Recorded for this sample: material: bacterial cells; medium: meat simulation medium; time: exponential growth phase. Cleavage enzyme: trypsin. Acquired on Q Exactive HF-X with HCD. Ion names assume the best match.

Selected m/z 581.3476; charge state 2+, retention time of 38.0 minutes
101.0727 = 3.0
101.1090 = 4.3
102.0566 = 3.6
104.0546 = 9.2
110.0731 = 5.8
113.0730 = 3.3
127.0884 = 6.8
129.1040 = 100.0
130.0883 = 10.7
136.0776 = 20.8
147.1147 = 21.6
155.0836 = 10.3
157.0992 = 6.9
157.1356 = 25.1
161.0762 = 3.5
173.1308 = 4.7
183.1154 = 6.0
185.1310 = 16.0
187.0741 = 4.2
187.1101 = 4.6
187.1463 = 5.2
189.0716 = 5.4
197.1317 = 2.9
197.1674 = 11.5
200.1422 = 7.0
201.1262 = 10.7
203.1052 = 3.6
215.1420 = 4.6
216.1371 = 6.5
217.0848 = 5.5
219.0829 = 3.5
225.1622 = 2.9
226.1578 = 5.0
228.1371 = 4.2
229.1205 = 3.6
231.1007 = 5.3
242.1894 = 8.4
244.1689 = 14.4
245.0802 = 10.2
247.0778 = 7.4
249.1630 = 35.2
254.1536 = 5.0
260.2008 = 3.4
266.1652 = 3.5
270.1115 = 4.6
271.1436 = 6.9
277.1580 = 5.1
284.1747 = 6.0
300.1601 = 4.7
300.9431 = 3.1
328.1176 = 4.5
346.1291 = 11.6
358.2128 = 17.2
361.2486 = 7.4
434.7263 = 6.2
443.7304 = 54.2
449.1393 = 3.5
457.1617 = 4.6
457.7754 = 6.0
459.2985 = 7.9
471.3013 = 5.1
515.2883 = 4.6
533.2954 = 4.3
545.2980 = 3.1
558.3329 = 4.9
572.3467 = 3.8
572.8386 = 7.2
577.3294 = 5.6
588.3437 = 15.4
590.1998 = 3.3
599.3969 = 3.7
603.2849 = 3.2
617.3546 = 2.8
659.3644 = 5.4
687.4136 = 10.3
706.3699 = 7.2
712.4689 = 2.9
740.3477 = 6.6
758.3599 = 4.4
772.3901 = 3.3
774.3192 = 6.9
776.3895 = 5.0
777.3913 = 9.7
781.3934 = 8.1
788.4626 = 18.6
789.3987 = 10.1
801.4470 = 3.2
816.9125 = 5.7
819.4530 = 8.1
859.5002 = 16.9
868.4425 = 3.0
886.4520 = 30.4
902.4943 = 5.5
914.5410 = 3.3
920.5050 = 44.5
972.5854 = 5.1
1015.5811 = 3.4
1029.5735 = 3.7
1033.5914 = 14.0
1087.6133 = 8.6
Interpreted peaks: 147.1147 (y1) | 260.2008 (y2) | 361.2486 (y3) | 577.3294 (y5) | 706.3699 (y6) | 819.4530 (y7) | 920.5050 (y8) | 1033.5914 (y9) | 242.1894 (b2) | 801.4470 (b7) | 902.4943 (b8) | 1015.5811 (b9) | 129.1040 (y1-H2O) | 130.0883 (y1-NH3) | 225.1622 (b2-NH3) | 101.1090 (a1) | 572.3467 (precursor-H2O 2+) | 572.8386 (precursor-NH3 2+) | 102.0566 (imm E)
Candidates:
* KITLETDTLK (near certain)
PTMs: none | Calculated mass: 1160.6653 Da | Precursor error: +13.2 ppm | Explained intensity: 29% | Protein match: DivIVA domain-containing protein (RAK27_15950, A0AAW9JTH2) | Protein positions: 113-122 | Neutral mass: 1160.681 Da | Stretches of unproven order: T6-D7
Probable second peptide in the scan: MDSDLKLPGGK, charge 2, m/z 580.81; its peaks: 247.0778 (b2) | 358.2128 (y4) | 449.1393 (b4) | 471.3013 (y5) | 599.3969 (y6) | 914.5410 (y9) | 1029.5735 (y10)